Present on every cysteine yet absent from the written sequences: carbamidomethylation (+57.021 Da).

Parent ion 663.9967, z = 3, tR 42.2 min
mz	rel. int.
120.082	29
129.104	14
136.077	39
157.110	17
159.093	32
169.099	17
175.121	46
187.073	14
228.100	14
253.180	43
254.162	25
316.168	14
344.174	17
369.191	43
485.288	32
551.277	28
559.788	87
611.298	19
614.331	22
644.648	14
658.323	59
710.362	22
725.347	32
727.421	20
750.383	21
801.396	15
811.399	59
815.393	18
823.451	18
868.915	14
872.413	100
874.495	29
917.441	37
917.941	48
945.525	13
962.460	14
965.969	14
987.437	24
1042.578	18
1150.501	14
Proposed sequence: RPDTTRLYDFNSYWR
Certainty: secure
Elemental formula: C90H128N26O26
Calculated monoisotopic mass: 1988.9493 Da
Error: +9.5 ppm
Source protein: Iduronate 2-sulfatase (IDS, P22304)
Protein positions: 96-110
Organism: Homo sapiens
Measured neutral mass: 1988.968 Da
Residues whose order the peaks leave open: T4-L7, S12-Y13
Assigned peaks:
120.08  imm(F)
136.08  imm(Y)
157.11  y_1-H2O+
159.09  imm(W)
175.12  y_1+
254.16  b_2+
344.17  y_2-NH3+
369.19  b_3+
551.28  b_9-NH3++
559.79  b_9++
611.30  y_4+
658.32  prec-NH3+++
710.36  b_6-NH3+
725.35  y_5+
811.40  y_12++
815.39  b_13++
823.45  b_7-NH3+
868.92  y_13++
872.41  y_6+
917.44  y_14++
917.94  y_14++ isotope
987.44  y_7+
1150.50  y_8+

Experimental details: The analysed material came from Homo sapiens. Proteins were proteolysed with trypsin. Ion dissociation was performed by HCD.